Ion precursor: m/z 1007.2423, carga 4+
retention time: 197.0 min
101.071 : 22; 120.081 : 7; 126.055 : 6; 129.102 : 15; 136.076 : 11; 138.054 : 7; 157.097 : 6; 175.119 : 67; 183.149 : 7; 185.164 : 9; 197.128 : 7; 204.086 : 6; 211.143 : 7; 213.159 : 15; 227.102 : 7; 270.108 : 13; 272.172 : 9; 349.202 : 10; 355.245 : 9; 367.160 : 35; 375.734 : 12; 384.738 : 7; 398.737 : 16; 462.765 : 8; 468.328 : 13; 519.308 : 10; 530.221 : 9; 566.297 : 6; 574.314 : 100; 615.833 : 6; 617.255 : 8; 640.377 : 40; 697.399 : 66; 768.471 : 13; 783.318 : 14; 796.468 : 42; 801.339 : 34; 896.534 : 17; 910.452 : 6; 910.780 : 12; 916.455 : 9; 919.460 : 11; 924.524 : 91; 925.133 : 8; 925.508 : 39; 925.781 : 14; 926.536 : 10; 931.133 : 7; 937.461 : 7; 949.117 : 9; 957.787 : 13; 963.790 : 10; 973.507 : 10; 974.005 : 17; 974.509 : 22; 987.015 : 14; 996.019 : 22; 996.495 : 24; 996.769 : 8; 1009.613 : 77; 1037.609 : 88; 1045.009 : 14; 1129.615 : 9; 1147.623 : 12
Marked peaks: 175.119 (y1) | 566.297 (y4) | 1147.623 (y10) | 574.314 (y10^2+) | 1045.009 (y19^2+) | 355.245 (b3) | 468.328 (b4) | 640.377 (b6) | 697.399 (b7) | 349.202 (b7^2+) | 796.468 (b8) | 398.737 (b8^2+) | 924.524 (b9) | 462.765 (b9^2+) | 1037.609 (b10) | 519.308 (b10^2+) | 1129.615 (y10-H2O) | 615.833 (y11-H3PO4^2+) | 996.019 (y19-H3PO4^2+) | 120.081 (b2-NH3^2+) | 768.471 (a8) | 896.534 (a9) | 1009.613 (a10) | 129.102 (int GV-CO) | 157.097 (int GV) | 183.149 (int LP-CO) | 185.164 (int VL-CO) | 211.143 (int LP) | 213.159 (int VL) | 270.108 (int PGD) | 367.160 (int PPGD) | 530.221 (int PPGDY) | 617.255 (int PPGDYS) | 101.071 (Imm-Q) | 136.076 (Imm-Y)
Plausible peptides:
- RVVLGDGVQLPPGDYSTT(+79.97)PGGTLFSTT(+79.97)PGGTRIIYDR isolated at M+2 (speculative, 35%)
- RVVLGDGVQLPPGDYS(+79.97)TTPGGTLFSTT(+79.97)PGGTRIIYDR isolated at M+2 (speculative, 20%)
- RVVLGDGVQLPPGDY(+79.97)STTPGGTLFSTT(+79.97)PGGTRIIYDR isolated at M+2 (speculative, 5%)
- RVVLGDGVQLPPGDYST(+79.97)TPGGTLFSTT(+79.97)PGGTRIIYDR isolated at M+2 (speculative, 5%)
The peaks do not settle the modification site.
Neutral mass: 4024.940 Da (M+2 peak)

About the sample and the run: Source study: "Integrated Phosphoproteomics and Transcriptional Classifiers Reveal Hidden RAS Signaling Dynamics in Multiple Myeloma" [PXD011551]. Material from Homo sapiens was analysed. Sample conditions: health: multiple myeloma; strain: AMO-1; extract: phosphopeptide enrichment (Fe3+-IMAC). The enzyme used for digestion was trypsin. The instrument in this experiment was Q Exactive Plus; ions were fragmented by HCD.